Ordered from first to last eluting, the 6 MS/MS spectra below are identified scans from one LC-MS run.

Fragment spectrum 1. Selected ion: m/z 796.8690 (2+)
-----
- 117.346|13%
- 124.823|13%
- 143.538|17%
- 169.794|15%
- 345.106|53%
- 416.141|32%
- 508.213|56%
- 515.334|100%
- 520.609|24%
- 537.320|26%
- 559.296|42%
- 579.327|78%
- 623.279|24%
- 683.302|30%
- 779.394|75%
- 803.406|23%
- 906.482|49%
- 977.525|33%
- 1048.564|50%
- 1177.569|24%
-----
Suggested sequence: DDNAEAAAQQPPHTK
P(correct): 90%
PTMs: none
Explained intensity: 38%
Precursor neutral mass: 1591.723 Da
Fragment matches: 579.33 [y5], 345.11 [b3], 1048.56 [y10], 906.48 [y8], 977.53 [y9], 416.14 [b4]

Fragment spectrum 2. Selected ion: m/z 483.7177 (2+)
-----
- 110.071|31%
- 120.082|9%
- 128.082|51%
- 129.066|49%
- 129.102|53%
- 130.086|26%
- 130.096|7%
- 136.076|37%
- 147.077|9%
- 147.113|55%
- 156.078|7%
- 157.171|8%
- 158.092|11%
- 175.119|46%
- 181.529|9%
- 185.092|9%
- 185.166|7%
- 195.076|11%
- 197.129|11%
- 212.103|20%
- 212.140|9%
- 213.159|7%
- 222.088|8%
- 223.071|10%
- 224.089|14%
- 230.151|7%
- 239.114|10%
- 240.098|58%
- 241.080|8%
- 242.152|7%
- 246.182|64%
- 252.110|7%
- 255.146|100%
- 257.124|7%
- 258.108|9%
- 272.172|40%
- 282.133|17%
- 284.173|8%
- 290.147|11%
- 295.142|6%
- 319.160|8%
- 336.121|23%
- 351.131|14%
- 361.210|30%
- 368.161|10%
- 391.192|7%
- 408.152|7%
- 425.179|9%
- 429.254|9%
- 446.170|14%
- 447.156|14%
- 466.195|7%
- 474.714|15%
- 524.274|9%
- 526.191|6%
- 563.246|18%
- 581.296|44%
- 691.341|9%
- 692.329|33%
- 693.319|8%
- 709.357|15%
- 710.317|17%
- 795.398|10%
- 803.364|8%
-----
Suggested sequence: QQFGDSER
P(correct): 95%
PTMs: none
Explained intensity: 16%
Precursor neutral mass: 965.421 Da
Fragment matches: 240.10 [b2-NH3], 175.12 [y1], 563.25 [y5], 710.32 [y6], 474.71 [p-H2O²⁺], 158.09 [y1-NH3], 239.11 [b2-H2O], 120.08 [F immonium], 257.12 [b2], 391.19 [y3]

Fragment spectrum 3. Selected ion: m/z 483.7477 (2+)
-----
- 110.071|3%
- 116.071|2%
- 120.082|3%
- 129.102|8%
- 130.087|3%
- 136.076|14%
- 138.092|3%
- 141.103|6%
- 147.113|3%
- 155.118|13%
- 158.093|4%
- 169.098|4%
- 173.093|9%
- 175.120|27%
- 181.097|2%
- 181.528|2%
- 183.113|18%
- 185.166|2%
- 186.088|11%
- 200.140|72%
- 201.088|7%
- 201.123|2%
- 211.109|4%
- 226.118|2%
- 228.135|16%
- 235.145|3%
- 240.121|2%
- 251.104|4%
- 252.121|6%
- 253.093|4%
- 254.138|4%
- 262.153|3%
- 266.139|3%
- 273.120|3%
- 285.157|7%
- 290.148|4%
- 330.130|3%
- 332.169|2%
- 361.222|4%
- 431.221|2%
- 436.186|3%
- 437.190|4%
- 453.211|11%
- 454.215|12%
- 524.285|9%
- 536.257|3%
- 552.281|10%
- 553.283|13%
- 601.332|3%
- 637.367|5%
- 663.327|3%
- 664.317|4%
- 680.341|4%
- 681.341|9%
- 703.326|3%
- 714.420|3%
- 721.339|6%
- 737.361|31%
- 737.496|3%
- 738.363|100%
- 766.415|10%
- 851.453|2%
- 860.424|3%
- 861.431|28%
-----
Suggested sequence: AEEIYVSR
P(correct): 99%
PTMs: none
Explained intensity: 16%
Precursor neutral mass: 965.481 Da
Fragment matches: 175.12 [y1], 136.08 [Y immonium], 766.42 [y6], 524.29 [y4], 173.09 [a2], 201.09 [b2], 637.37 [y5], 361.22 [y3], 158.09 [y1-NH3], 330.13 [b3], 262.15 [y2]

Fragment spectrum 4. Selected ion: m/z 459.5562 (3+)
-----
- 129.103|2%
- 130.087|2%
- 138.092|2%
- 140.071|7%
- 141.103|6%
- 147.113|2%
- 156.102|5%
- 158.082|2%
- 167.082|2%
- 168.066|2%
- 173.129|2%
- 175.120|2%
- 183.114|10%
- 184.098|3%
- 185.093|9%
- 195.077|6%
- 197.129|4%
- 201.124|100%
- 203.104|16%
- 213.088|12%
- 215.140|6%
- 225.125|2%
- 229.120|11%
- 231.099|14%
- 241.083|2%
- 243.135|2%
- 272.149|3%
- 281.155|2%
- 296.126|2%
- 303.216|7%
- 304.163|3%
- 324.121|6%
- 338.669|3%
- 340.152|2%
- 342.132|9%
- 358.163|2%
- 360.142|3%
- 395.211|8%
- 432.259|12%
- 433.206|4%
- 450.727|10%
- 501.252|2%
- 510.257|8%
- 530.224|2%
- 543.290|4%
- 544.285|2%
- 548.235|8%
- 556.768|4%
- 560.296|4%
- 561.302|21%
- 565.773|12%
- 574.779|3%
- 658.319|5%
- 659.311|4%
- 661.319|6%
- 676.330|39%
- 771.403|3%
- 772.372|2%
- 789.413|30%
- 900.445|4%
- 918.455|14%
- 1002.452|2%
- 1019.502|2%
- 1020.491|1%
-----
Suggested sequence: DLETELDEERK
P(correct): 99%
PTMs: none
Explained intensity: 77%
Precursor neutral mass: 1375.647 Da
Fragment matches: 201.12 [a2], 676.33 [y5], 789.41 [y6], 561.30 [y4], 203.10 [internal ET-CO], 918.46 [y7], 231.10 [internal ET], 565.77 [y9-H2O²⁺], 213.09 [internal ET-H2O], 432.26 [y3], 229.12 [b2], 450.73 [y7-H2O²⁺], 342.13 [internal ETE-H2O], 510.26 [y8²⁺], 395.21 [y6²⁺], 303.22 [y2], 215.14 [internal LE-CO], 658.32 [y5-H2O], 900.45 [y7-H2O], 543.29 [y4-H2O], 338.67 [y5²⁺], 574.78 [y9²⁺], 272.15 [y4-H2O²⁺], 771.40 [y6-H2O], 360.14 [internal ETE], 1019.50 [y8], 243.14 [internal LE], 340.15 [b3-H2O], 281.16 [y4²⁺], 358.16 [b3], 147.11 [y1], 129.10 [y1-H2O], 225.13 [internal LE-H2O], 501.25 [y8-H2O²⁺], 530.22 [internal DEER], 130.09 [y1-NH3]

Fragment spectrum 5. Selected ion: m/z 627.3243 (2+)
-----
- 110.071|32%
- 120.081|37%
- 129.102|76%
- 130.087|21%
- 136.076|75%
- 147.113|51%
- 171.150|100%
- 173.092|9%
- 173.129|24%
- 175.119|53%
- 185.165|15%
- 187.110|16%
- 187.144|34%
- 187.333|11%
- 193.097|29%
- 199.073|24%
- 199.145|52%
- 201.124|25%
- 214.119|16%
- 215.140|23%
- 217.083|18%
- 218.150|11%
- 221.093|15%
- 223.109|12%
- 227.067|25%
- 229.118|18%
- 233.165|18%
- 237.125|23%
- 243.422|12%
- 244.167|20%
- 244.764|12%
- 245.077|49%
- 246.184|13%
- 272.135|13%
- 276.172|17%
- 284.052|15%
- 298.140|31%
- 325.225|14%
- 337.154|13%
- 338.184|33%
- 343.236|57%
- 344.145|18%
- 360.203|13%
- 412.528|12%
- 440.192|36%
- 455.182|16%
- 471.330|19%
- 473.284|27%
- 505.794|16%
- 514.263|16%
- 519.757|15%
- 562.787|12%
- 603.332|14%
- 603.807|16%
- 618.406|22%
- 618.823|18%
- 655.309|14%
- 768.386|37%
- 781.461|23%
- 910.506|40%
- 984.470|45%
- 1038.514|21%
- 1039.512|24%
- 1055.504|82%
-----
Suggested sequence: EDVEYFKPVK
P(correct): 99%
PTMs: none
Explained intensity: 34%
Precursor neutral mass: 1252.634 Da
Fragment matches: 129.10 [y1-H2O], 136.08 [Y immonium], 343.24 [y3], 147.11 [y1], 245.08 [b2], 910.51 [y7], 120.08 [F immonium], 227.07 [b2-H2O], 781.46 [y6], 618.41 [y5], 130.09 [y1-NH3], 471.33 [y4], 344.15 [b3], 217.08 [a2], 618.82 [p-NH3²⁺], 455.18 [b4-H2O], 325.23 [y3-H2O], 246.18 [y2]

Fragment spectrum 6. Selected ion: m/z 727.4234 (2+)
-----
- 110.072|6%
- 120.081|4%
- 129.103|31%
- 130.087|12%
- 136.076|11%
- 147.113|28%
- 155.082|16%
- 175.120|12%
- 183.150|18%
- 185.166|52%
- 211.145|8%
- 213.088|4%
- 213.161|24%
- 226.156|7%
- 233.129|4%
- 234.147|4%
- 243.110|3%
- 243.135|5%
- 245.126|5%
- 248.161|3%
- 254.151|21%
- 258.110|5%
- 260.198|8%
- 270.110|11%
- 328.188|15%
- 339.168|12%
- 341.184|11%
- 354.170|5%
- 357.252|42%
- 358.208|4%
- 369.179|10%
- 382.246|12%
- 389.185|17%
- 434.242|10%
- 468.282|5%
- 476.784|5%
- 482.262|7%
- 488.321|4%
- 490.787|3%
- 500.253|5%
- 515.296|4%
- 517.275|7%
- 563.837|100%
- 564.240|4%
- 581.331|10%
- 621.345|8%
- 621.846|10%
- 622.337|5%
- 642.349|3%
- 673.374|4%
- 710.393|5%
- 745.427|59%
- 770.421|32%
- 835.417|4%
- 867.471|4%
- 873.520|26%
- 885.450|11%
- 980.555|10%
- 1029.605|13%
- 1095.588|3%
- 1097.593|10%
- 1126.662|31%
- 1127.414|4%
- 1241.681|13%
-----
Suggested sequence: LVDPGVKPYQPIK
P(correct): 99%
PTMs: none
Explained intensity: 76%
Precursor neutral mass: 1452.832 Da
Fragment matches: 563.84 [y10²⁺], 745.43 [y6], 185.17 [a2], 357.25 [y3], 129.10 [y1-H2O], 1126.66 [y10], 147.11 [y1], 873.52 [y7], 213.16 [b2], 254.15 [internal PGV], 183.15 [internal PI-CO], 389.19 [internal PYQ], 155.08 [internal PG], 328.19 [b3], 1241.68 [y11], 1029.61 [y9], 130.09 [y1-NH3], 382.25 [internal PGVK], 136.08 [Y immonium], 270.11 [internal DPG], 621.85 [y11²⁺ iso1], 581.33 [b6], 1097.59 [b10], 369.18 [internal VDPG], 621.35 [y11²⁺], 211.15 [internal PI], 260.20 [y2], 226.16 [internal KP], 482.26 [b5], 517.28 [internal KPYQ], 468.28 [y4-NH3], 213.09 [internal DP]

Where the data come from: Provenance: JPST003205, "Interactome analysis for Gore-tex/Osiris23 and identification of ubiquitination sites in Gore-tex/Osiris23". Organism: Drosophila melanogaster. The study asks how the ER protein Gore-tex/Osiris23 (Gox) drives nanopore formation in Drosophila olfactory hair cuticle through ER-phagy and endocytosis. Affinity purification mass spectrometry of tagged Gox expressed in S2 cells was used to find interacting proteins, and a PTM analysis mapped Gox ubiquitination sites. The sample: strain: Schneider 2 (S2) cells; material: cultured cells; medium: Sf-900II serum-free medium. The digest was prepared with trypsin.